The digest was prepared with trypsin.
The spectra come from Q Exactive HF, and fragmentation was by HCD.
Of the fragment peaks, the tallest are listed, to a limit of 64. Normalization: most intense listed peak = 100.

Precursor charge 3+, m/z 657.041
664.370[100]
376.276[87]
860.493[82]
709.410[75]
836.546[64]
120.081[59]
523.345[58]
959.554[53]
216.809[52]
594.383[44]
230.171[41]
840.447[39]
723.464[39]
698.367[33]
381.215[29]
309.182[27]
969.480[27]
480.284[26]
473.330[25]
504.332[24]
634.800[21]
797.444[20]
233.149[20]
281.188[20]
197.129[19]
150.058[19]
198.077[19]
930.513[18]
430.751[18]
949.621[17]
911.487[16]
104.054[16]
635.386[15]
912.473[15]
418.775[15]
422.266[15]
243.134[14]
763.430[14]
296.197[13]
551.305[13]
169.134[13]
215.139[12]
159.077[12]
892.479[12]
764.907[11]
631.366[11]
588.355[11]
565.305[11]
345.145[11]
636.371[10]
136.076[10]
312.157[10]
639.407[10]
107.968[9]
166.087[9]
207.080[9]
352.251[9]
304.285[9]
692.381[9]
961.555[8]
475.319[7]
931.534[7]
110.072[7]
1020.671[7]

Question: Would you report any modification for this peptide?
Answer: Yes, record a TMT 6/10/11-plex tag on the N-terminus, deamidation on N11 and a TMT 6/10/11-plex tag on K14.

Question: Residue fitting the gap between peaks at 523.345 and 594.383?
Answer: The distance between the peaks is 71.038, which fits the residue mass of alanine (A), 71.037.

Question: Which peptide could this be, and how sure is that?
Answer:
* [+229.1629]-MFGVPVVVAMN[+0.9840]AFK[+229.1629]	99%

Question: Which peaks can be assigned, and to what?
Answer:
y1 +K[+229.1629]	376.28
y2 +F	523.35
y3 +A	594.38
y4 +N[+0.9840]	709.41
y5 +M	840.45
y6 +A	911.49
b3 +[+229.1629]-MFG	565.31
b4 +V	664.37
b6 +PV	860.49
b7 +V	959.55
y4-NH3	692.38
a2	480.28
a4	636.37
internal-VP-CO	169.13
internal-VP	197.13
internal-VPV	296.20
immonium M	104.05
immonium F	120.08
cleaved tag	230.17